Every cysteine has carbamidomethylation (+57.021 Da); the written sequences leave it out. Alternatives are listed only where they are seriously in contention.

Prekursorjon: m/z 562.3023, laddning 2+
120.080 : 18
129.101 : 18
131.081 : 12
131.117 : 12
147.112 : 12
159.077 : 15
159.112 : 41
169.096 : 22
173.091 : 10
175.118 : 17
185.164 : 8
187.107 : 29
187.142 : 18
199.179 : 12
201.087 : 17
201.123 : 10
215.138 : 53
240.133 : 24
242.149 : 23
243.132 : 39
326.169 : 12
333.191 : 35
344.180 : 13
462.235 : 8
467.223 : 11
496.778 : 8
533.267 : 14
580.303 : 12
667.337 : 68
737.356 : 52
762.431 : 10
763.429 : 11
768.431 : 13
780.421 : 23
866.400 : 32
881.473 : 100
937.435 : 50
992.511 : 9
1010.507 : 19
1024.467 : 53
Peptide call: LETISLYER, 99%
Modifications: none
Calculated mass: 1122.5921 Da
Bond coverage: 7 of 8
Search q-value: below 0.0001
Observed mass: 1122.590 Da
Peak identities: y1 at 175.12, a2 at 215.14, b2 at 243.13, b3-H2O at 326.17, b3 at 344.18, y3 at 467.22, y4 at 580.30, y5 at 667.34, y6 at 780.42, y7 at 881.47, y8 at 1010.51

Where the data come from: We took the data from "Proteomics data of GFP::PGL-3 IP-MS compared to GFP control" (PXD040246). Sample source (organism): Caenorhabditis elegans. The sample: material: embryos; treatment: heat stress (26 °C); extract: GFP-Trap immunoprecipitation. Protein digestion was performed with trypsin. How were the spectra acquired? On Orbitrap Exploris 480, using HCD.